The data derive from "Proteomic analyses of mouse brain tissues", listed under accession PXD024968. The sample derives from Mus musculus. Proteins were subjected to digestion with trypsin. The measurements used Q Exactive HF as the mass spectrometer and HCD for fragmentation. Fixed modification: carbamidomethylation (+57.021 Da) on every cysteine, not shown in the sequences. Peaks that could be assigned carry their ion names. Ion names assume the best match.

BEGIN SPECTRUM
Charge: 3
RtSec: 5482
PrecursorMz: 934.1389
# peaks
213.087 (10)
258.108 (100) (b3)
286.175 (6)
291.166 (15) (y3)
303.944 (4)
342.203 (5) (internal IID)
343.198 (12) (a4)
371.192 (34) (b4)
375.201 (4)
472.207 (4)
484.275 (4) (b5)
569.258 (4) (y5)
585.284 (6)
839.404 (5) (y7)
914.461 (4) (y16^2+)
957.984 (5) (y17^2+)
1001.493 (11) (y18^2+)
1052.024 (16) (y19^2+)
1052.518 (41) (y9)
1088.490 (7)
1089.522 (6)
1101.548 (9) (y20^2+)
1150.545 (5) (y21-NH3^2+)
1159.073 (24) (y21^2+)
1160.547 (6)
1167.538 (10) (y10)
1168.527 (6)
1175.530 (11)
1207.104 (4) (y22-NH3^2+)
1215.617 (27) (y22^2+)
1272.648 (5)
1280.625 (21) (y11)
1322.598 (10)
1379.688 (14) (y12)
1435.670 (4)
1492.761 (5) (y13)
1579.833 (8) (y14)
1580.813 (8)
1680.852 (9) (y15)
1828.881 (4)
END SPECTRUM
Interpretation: DAAIIDVTSSFTSLVLDNVNRYDSGK
Assignment confidence: near certain, 99%
Modifications: none
Monoisotopic mass: 2799.3927 Da
Error: +0.8 ppm
Bonds covered: 18 of 25
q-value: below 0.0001